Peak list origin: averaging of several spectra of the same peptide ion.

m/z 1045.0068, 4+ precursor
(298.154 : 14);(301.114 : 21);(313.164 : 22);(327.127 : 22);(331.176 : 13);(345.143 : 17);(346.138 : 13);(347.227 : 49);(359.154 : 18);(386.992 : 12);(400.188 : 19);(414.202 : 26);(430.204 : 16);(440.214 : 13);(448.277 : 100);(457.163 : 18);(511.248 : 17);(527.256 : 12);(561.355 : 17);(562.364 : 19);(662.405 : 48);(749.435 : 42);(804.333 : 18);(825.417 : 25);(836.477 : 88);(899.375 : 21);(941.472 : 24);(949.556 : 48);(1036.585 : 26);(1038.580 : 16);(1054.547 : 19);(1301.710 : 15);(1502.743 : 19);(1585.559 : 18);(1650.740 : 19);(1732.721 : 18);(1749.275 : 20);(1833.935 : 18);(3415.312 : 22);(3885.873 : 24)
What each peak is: 347.23: y(3) +LSK, 448.28: y(4) +T, 561.36: y(5) +L, 662.41: y(6) +T, 749.44: y(7) +S, 836.48: y(8) +S, 949.56: y(9) +L, 1036.59: y(10) +S, 1502.74: y(14), 414.20: b(3) +VQW, 941.47: b(8), 1054.55: b(9) +L, 1749.28: b(32)-H2O^2, 301.11: internal DNA, 327.13: internal SQE-H2O, 345.14: internal SQE, 346.14: internal SGNS, 359.15: internal TEQ
Proposed peptides:
* VQWKVDNALQSGNSQESVTEQDSK(ox)DSTYSLSSTLTLSK, 90%
Explained intensity: 61%; Stretches of unproven order: V1-W3, K4-A8, Q10-K24, D25-Y28, L36-K38

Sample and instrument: Peptides were fragmented with HCD.